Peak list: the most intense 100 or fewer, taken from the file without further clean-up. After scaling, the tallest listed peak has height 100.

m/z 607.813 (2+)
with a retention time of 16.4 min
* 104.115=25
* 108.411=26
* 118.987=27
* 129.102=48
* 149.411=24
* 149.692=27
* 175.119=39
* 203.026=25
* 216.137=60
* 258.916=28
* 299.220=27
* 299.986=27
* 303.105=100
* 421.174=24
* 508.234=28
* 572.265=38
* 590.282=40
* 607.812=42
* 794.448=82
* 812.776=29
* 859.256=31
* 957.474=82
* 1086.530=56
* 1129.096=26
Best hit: KEM(diox)PPTNPIR
Confidence in the match: 40%
Precursor neutral mass: 1213.611 Da
Ion assignments:
y7 794.448
y8 957.474
y9 1086.530
precursor^2 607.812
y1 175.119
b3 421.174

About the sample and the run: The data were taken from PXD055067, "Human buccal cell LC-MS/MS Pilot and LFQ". Species: Homo sapiens. Pilot label-free proteomics of buccal cell lysates comparing patients with schizophrenia and matched healthy control subjects, to find easy-to-collect biomarkers. Buccal swab proteins were profiled by data-dependent nanoLC-MS/MS. Experimental condition: material: buccal epithelial cells; clinical group: schizophrenia. The enzyme used for digestion was trypsin. Mass spectrometer: Q Exactive HF-X. Fragmentation method: HCD.